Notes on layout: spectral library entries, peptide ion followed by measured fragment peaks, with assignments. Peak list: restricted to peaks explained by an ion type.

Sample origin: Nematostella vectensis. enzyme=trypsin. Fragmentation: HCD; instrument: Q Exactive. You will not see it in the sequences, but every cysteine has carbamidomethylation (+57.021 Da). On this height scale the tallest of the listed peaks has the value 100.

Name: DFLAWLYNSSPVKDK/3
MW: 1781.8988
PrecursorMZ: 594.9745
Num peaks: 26
129.1025 15 y1-H2O
136.0757 18 imm(Y)
147.1129 5 y1
159.0918 28 imm(W)
230.1299 7 int(AW-CO)
235.1078 100 a2
244.1293 6 y2-H2O
258.1245 25 int(AW)
262.1402 6 y2
263.1028 46 b2
272.1761 14 int(WL-CO)
300.1718 7 int(WL)
371.2081 15 int(LAW)
376.1871 11 b3
390.2347 6 y3
519.2678 6 y9(2+)
575.8087 9 y10(2+)
586.3577 14 y5
668.8474 13 y11(2+)
673.3901 7 y6
704.3666 13 y12(2+)
760.4190 8 y7
760.9036 7 y13(2+)
874.4620 17 y8
1037.5264 32 y9
1150.6133 14 y10
Certainty: near certain

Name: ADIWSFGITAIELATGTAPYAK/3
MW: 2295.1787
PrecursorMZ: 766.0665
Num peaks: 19
159.0914 75 imm(W)
185.1293 10 int(AI)
215.1389 13 int(IT)
218.1506 11 y2
243.1340 11 int(IE)
286.1751 10 int(ITA)
300.1562 10 b3
314.1703 10 int(AIE)
332.1588 16 int(APY)
478.2671 100 y4
549.3068 15 y5
650.3469 19 y6
707.3685 73 y7
808.4154 89 y8
861.4558 14 y9-H2O
879.4560 46 y9
992.5388 13 y10
1121.5924 15 y11
1305.6858 14 y13
Certainty: near certain

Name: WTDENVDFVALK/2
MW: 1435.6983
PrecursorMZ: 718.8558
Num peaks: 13
120.0810 32 imm(F)
129.1026 42 y1-H2O
130.0859 17 y1-NH3
147.1125 35 y1
159.0917 100 imm(W)
260.1967 17 y2
331.2349 30 y3
692.3978 31 y6
791.4691 13 y7
905.5045 12 y8
1034.5542 11 y9
1149.5814 29 y10
1250.6213 23 y11
Certainty: near certain